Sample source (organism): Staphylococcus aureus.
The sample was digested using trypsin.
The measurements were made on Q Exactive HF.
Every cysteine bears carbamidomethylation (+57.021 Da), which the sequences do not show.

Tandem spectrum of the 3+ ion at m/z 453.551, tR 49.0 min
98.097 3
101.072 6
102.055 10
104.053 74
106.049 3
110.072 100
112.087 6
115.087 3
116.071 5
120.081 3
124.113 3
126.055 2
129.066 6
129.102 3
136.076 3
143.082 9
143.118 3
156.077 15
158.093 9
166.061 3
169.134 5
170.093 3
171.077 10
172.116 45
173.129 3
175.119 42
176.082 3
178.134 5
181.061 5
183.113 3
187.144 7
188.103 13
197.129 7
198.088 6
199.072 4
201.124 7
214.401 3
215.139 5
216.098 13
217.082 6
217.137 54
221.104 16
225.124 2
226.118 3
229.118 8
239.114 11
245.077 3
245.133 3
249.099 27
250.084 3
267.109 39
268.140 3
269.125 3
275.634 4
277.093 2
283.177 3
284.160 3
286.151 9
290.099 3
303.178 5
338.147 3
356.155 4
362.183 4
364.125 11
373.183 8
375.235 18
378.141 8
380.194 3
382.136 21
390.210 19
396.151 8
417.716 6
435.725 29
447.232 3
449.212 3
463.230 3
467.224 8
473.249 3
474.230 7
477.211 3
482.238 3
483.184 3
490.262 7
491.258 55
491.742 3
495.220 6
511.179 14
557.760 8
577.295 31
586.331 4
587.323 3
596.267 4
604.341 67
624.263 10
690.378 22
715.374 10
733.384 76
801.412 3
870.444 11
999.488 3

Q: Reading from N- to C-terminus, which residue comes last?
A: It is arginine (R).

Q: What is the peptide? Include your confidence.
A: MLDEHEITSQR
Confidence in the match: confident

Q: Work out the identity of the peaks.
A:
101.072,imm. Q
102.055,imm. E
104.053,imm. M
110.072,imm. H
112.087,imm. R-NH3
158.093,y1-NH3
175.119,y1
187.144,internal IT-CO
188.103,internal SQ-CO
197.129,internal IT-H2O
198.088,internal SQ-H2O
201.124,internal LD-CO
215.139,internal IT
216.098,internal SQ
217.082,internal DE-CO
217.137,a2
229.118,internal LD
239.114,internal EH-CO
245.077,internal DE
245.133,b2
249.099,internal EH-H2O
267.109,internal EH
286.151,y2-NH3
303.178,y2
362.183,internal HEI-H2O
364.125,internal DEH-H2O
373.183,y3-NH3
378.141,internal EHE-H2O
380.194,internal HEI
382.136,internal DEH
390.210,y3
396.151,internal EHE
435.725,y7²⁺
473.249,y4-H2O
474.230,y4-NH3
491.258,y4
495.220,internal LDEH
511.179,internal DEHE
557.760,y9²⁺
586.331,y5-H2O
604.341,y5
715.374,y6-H2O
733.384,y6
870.444,y7
999.488,y8

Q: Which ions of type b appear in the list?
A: b2.

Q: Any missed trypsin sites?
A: No missed sites.

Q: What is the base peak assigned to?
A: The peak at m/z 110.072 is imm. H: the immonium ion of histidine.